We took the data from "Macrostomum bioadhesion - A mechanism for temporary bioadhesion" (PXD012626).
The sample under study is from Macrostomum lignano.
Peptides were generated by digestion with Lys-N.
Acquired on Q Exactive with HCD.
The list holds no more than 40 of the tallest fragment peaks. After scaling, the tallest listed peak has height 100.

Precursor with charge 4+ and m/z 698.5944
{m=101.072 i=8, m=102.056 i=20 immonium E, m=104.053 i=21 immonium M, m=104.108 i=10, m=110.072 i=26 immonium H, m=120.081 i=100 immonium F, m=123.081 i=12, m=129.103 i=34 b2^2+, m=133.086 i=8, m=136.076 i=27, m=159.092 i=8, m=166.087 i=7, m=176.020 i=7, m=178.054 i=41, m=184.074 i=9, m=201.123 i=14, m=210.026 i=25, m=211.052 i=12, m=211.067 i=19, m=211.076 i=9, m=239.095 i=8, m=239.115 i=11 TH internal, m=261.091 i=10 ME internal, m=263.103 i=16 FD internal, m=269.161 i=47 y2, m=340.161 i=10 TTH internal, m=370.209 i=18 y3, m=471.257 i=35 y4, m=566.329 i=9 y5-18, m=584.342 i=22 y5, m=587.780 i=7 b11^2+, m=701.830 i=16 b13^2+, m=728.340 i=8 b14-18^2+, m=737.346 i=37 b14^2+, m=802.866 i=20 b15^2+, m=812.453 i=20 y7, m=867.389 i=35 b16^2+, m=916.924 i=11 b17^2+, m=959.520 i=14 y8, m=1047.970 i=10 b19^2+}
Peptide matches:
- KKGLENETC[+57.0215]GGPMAMEVFDLLTTHI (99%)
Mods: carbamidomethylation on C9
Calculated mass: 2790.3391 Da
Share of listed intensity explained: 71%
Bonds covered: 13 of 24
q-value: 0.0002
Protein match: WSC domain-containing protein (BOX15_Mlig016501g1, A0A267GZW2)
Residues: 247-271
Taxon: Macrostomum lignano
Measured neutral mass: 2790.348 Da